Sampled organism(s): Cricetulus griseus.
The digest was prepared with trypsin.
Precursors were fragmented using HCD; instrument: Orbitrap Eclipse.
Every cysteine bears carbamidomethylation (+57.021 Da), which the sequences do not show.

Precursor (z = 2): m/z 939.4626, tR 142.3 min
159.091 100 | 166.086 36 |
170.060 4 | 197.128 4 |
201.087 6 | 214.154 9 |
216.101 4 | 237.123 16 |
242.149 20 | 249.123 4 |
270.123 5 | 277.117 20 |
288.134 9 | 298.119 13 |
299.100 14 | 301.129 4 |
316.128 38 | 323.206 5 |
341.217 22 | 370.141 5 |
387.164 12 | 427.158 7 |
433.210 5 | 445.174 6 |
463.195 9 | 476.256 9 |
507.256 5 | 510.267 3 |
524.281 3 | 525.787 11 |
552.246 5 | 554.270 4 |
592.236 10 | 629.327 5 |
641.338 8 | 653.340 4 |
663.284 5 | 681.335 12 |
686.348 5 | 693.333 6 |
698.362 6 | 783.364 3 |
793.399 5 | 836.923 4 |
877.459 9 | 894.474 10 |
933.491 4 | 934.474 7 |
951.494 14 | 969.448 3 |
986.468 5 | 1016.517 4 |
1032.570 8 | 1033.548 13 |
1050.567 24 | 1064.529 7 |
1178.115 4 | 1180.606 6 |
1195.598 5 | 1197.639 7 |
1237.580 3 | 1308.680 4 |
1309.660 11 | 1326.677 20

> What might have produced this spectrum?
#1 QIVWNGPVGVFEWEAF, probability 0.99

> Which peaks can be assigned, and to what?
159.091 imm. W
166.086 y1
197.128 internal PV
201.087 internal EA
214.154 a2
237.123 y2
242.149 b2
249.123 internal FE-CO
277.117 internal FE
288.134 internal EW-CO
298.119 internal EW-H2O
301.129 internal WN
316.128 internal EW
323.206 b3-H2O
341.217 b3
387.164 internal WEA
463.195 internal FEW
510.267 b4-NH3
552.246 y4
592.236 internal FEWE
629.327 internal PVGVFE
641.338 b5
663.284 y5-H2O
681.335 b6-NH3
698.362 b6
877.459 b8-NH3
894.474 b8
933.491 b9-H2O
934.474 b9-NH3
951.494 b9
1032.570 b10-H2O
1033.548 b10-NH3
1050.567 b10
1180.606 b11-NH3
1197.639 b11
1237.580 y11
1308.680 b12-H2O
1309.660 b12-NH3
1326.677 b12

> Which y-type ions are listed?
y1, y2, y4 and y11.

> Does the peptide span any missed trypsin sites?
Zero missed sites.